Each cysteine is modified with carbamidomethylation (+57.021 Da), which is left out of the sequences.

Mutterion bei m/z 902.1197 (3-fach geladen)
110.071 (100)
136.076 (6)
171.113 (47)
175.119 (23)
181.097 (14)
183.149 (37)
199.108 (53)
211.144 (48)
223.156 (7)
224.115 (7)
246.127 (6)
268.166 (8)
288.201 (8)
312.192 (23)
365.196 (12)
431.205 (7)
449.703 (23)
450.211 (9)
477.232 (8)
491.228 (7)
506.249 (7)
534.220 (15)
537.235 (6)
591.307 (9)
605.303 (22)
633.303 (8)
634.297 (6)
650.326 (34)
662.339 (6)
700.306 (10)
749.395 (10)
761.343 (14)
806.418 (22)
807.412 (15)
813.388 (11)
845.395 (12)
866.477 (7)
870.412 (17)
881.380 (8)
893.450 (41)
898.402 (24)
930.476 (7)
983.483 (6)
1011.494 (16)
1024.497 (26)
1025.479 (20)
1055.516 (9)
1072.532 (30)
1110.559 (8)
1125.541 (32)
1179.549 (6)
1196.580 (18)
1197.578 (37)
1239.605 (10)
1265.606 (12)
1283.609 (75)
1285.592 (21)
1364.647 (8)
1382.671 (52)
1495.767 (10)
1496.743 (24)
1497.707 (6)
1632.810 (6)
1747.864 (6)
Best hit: LPTPTYGDLNHLVSATMSGVTTCLR
Chance of being right: 99%
Molecular formula: C116H190N32O38S2
Matched intensity: 69%
Bonds covered: 16 of 24
Observed mass: 2703.337 Da
Stretches of unproven order: L1-P2, P4-D8, L9-N10, T21-C23
Peak assignments: {"110.071": "Imm-H", "136.076": "Imm-Y", "171.113": "int. PT-CO", "175.119": "y1+", "181.097": "int. PT-H2O", "183.149": "a2+", "199.108": "int. PT", "211.144": "b2+", "288.201": "y2+", "312.192": "b3+", "365.196": "int. LNH", "431.205": "y3-NH3+", "534.220": "int. PTYGD", "605.303": "b11++", "633.303": "y5-NH3+", "650.326": "y5+", "749.395": "y6+", "806.418": "y7+", "845.395": "b8+", "893.450": "y8+", "930.476": "y17++", "1024.497": "y9+", "1055.516": "b10-NH3+", "1072.532": "b10+", "1125.541": "y10+", "1179.549": "y11-NH3+", "1196.580": "y11+", "1265.606": "b24++", "1283.609": "y12+", "1364.647": "y13-H2O+", "1382.671": "y13+", "1495.767": "y14+", "1632.810": "y15+"}

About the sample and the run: Sample conditions: run type: standard. The data were collected using HCD fragmentation. Source: synthetic peptides.